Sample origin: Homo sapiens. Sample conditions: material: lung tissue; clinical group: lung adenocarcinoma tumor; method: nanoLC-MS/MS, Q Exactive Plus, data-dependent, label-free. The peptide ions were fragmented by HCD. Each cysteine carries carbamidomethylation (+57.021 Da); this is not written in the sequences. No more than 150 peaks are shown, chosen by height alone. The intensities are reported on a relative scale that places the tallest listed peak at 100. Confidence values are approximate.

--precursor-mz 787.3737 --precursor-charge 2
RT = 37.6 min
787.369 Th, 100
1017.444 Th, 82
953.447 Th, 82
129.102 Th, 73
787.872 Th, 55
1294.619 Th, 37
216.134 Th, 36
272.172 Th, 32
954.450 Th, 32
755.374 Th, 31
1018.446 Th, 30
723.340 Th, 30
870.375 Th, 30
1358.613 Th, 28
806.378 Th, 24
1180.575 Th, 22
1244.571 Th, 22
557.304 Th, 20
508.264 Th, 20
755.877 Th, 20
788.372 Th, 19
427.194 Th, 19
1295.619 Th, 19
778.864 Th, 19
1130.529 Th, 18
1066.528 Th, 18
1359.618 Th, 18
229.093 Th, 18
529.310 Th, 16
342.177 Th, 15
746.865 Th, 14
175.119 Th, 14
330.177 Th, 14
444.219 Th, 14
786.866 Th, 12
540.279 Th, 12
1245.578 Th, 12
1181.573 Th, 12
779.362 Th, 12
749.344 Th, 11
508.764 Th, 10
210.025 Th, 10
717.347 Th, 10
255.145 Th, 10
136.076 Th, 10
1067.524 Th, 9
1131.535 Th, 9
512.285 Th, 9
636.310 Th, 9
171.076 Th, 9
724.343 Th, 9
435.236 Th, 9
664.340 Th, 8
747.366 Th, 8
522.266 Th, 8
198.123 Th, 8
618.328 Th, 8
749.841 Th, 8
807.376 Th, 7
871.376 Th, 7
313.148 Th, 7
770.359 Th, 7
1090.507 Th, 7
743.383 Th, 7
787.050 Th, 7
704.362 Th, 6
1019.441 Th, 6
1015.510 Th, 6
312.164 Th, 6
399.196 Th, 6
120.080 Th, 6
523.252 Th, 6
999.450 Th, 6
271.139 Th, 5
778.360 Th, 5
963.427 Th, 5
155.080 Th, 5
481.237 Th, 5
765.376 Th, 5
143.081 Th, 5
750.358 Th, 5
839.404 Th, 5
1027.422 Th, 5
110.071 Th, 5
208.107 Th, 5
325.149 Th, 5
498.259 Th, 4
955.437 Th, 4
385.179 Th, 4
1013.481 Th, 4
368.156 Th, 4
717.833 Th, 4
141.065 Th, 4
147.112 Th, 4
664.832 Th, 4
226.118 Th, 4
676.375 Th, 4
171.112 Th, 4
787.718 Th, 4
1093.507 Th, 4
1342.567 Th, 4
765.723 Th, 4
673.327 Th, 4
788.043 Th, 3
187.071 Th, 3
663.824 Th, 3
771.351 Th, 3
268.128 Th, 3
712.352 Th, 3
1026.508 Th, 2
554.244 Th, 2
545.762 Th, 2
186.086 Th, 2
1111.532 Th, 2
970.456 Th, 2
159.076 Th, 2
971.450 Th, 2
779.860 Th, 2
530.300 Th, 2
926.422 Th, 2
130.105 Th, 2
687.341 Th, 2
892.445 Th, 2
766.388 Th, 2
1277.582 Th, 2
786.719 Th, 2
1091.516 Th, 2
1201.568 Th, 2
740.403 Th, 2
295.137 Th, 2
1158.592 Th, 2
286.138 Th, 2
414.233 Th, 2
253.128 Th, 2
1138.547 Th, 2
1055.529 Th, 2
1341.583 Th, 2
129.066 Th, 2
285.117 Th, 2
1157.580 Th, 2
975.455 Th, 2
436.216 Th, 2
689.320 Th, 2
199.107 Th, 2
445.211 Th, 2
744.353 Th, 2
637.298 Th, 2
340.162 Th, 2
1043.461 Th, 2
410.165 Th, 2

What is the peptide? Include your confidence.
SKNNIFM[+15.9949]SNSYPR [firm]

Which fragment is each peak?
120.080 Imm-F, 136.076 Imm-Y, 175.119 y1, 198.123 b2-H2O, 199.107 b2-NH3, 216.134 b2, 229.093 NN internal, 255.145 y2-NH3, 272.172 y2, 312.164 b3-H2O, 313.148 b3-NH3, 330.177 b3, 342.177 NNI internal, 427.194 b4-NH3, 435.236 y3, 444.219 b4, 522.266 y4, 529.310 a5, 540.279 b5-NH3, 557.304 b5, 636.310 y5, 687.341 b6-NH3, 723.340 y6, 724.343 y6 iso1, 755.374 prec-CH4SO++, 755.877 prec-CH4SO++ iso1, 778.864 prec-NH3++, 779.362 prec-NH3++ iso1, 779.860 prec-NH3++ iso2, 787.369 prec++, 787.872 prec++ iso1, 788.372 prec++ iso2, 806.378 y7-CH4SO, 807.376 y7-CH4SO iso1, 870.375 y7, 871.376 y7 iso1, 953.447 y8-CH4SO, 954.450 y8-CH4SO iso1, 1017.444 y8, 1018.446 y8 iso1, 1019.441 y8 iso2, 1066.528 y9-CH4SO, 1067.524 y9-CH4SO iso1, 1130.529 y9, 1131.535 y9 iso1, 1180.575 y10-CH4SO, 1181.573 y10-CH4SO iso1, 1244.571 y10, 1245.578 y10 iso1, 1294.619 y11-CH4SO, 1295.619 y11-CH4SO iso1, 1341.583 y11-NH3, 1358.613 y11, 1359.618 y11 iso1

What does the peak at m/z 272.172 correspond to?
The ion y2 gives the peak at m/z 272.172; it corresponds to the last 2 residues (PR), charge 1+.

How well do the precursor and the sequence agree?
The calculated m/z equals 787.3750; accordingly, the error equals -1.7 ppm.

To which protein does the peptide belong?
Myeloperoxidase (MPO, P05164), residues 713 to 725.

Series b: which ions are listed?
b2, b3, b4 and b5.